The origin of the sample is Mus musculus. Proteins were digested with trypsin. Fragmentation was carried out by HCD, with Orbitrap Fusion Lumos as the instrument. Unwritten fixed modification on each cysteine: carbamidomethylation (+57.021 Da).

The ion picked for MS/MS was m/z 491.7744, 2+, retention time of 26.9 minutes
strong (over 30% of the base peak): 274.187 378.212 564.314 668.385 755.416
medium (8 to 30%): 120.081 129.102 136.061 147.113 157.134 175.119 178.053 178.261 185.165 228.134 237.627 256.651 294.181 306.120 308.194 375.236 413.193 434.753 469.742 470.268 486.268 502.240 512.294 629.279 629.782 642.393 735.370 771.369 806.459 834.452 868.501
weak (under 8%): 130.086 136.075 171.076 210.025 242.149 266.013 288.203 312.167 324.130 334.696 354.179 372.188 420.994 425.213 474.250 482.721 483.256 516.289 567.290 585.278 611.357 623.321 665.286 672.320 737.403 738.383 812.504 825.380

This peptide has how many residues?
9 residues in total.

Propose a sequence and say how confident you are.
* [Carbamyl]-AISGVHTVR (confidence 85%)

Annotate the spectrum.
755.416 -> y7 | 274.187 -> y2 | 378.212 -> y7²⁺ | 668.385 -> y6 | 512.294 -> y4 | 228.134 -> b2 | 175.119 -> y1 | 375.236 -> y3 | 434.753 -> y8²⁺ | 868.501 -> y8 | 256.651 -> y4²⁺ | 737.403 -> y7-H2O | 738.383 -> y7-NH3 | 611.357 -> y5 | 334.696 -> y6²⁺ | 354.179 -> b4-H2O | 372.188 -> b4

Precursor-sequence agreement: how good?
The m/z calculates to 491.7751, so the error is -1.4 ppm.

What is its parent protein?
Eukaryotic translation initiation factor 2 subunit 3, X-linked (Eif2s3x, Q9Z0N1), residues 60 to 68; number of other genes with the same peptide: 1.

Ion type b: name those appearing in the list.
b2 and b4.

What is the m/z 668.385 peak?
What appears at m/z 668.385 is y6, namely the last 6 residues (GVHTVR), charge 1+.